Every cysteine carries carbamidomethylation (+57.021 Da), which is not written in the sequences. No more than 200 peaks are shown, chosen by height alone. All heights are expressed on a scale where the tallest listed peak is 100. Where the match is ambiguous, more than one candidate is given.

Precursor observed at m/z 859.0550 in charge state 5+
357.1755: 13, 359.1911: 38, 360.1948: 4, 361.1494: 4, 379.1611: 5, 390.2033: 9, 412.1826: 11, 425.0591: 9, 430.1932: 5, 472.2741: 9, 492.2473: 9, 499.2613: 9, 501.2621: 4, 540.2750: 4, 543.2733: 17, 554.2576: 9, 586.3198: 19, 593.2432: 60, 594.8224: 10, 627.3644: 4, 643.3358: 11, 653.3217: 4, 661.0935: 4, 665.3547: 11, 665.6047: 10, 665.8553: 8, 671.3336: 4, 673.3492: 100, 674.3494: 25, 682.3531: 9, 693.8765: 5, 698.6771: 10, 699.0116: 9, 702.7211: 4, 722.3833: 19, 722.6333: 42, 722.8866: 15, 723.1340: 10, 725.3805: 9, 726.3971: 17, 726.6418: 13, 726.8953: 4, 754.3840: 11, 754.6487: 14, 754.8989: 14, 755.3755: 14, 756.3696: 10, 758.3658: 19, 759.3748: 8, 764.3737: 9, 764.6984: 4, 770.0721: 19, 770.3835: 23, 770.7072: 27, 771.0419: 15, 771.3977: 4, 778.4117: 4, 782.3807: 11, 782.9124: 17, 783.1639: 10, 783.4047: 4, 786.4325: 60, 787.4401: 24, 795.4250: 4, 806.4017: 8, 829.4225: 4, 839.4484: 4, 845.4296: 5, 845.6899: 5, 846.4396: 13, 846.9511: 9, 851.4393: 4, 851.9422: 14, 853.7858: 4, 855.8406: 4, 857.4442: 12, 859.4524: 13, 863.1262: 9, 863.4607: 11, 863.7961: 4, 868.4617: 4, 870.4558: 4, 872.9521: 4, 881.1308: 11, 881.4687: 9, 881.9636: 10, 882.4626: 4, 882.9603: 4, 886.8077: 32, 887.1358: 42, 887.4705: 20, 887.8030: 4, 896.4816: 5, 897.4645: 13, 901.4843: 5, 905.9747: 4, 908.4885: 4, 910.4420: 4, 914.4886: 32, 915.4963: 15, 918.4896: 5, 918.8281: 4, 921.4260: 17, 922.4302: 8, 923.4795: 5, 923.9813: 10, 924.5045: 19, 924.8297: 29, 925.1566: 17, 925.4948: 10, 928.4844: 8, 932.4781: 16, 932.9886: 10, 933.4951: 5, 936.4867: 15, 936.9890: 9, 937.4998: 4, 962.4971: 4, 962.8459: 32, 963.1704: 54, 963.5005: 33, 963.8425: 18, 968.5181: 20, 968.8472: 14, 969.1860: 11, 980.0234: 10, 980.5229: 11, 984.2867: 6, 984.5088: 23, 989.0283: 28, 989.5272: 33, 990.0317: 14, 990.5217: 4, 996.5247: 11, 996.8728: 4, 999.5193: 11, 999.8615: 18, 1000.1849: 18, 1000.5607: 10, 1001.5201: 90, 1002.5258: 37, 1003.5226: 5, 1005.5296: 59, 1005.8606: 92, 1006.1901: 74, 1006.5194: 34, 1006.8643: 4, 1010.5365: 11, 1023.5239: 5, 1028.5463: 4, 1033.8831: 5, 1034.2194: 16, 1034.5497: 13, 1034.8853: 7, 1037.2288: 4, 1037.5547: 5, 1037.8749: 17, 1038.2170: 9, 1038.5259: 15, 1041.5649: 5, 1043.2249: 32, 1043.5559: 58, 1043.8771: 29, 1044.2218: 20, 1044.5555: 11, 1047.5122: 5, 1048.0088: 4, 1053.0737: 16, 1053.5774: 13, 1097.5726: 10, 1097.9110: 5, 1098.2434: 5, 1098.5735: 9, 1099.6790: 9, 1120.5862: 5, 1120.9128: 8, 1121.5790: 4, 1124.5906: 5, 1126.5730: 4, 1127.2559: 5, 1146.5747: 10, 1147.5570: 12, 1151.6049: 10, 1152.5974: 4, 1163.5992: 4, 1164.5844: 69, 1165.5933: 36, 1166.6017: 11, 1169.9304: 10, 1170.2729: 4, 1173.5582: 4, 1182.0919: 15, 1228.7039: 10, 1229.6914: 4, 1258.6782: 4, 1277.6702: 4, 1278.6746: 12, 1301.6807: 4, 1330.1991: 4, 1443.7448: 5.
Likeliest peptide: HFTLKSDVLFNFNKATLKPEGQAALDQLYSQLSNLDPK
Confidence in the match: 0.98
Modifications: none | Calculated mass: 4290.2325 Da | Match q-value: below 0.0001 | Protein: Outer membrane protein A (ompA, P0A911) | Position in protein: 214-251 | Order not fixed by the main ion series: H1-L4, S6-D7, N11-F12, N13-K14, A15-T16, P19-Q22, D36-K38
Peak assignments: 673.3492 y6; 1005.8606 b27+++ 13C; 1001.5201 y9; 1006.1901 b27+++ 13C2; 1164.5844 y10; 786.4325 y7; 1005.5296 b27+++; 1043.5559 b28+++ 13C; 887.1358 b24+++ 13C; 359.1911 y3; 1002.5258 y9 13C; 1165.5933 y10 13C; 1006.5194 b27+++ 13C3; 989.5272 b17++ 13C; 914.4886 y8; 962.8459 b26+++; 886.8077 b24+++; 1043.2249 b28+++; 989.0283 b17++; 674.3494 y6 13C; 787.4401 y7 13C; 984.5088 y9-NH3; 887.4705 b24+++ 13C2; 586.3198 y5; 924.5045 b25+++; 1053.0737 b18++; 932.4781 b16++; 915.4963 y8 13C; 990.0317 b17++ 13C2; 357.1755 int. LDQ; 897.4645 y8-NH3; 1053.5774 b18++ 13C; 846.4396 b14++; 1147.5570 y10-NH3; 1166.6017 y10 13C2; 980.5229 b17-H2O++ 13C; 412.1826 int. PEGQ; 643.3358 b11-NH3++; 863.4607 b23+++ 13C; 1097.5726 b29+++; 923.9813 b16-NH3++; 980.0234 b17-H2O++; 594.8224 b10++; 1146.5747 y10-H2O; 725.3805 b12++; 554.2576 int. PEGQAA; 499.2613 b4; 863.1262 b23+++; 472.2741 y4; 1098.5735 b29+++ 13C3; 928.4844 b8; 896.4816 y8-H2O; 430.1932 int. SNLD; 1003.5226 y9 13C2; 379.1611 int. YSQ; 1443.7448 b26++; 923.4795 b16-H2O++; 1097.9110 b29+++ 13C; 1041.5649 b9; 1098.2434 b29+++ 13C2; 829.4225 b7; 1258.6782 b22++; 863.7961 b23+++ 13C2; 501.2621 y9++; 839.4484 b22+++; 1277.6702 y11; 872.9521 b15-H2O++; 627.3644 b5; 360.1948 y3 13C; 1126.5730 b30+++; 887.8030 b24+++ 13C3; 361.1494 int. YSQ-H2O

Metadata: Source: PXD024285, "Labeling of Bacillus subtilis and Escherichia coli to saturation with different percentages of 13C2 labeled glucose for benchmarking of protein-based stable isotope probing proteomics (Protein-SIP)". The study covers Escherichia coli and Bacillus subtilis subsp. subtilis 6051-HGW. Sample conditions: strain: K12; material: cells; medium: M9 minimal medium with glucose; treatment: glucose-2-13C labeling; dose: 0% 13C2 glucose (natural abundance). The protease used was trypsin. Spectra were acquired by HCD fragmentation; the instrument was Q Exactive Plus.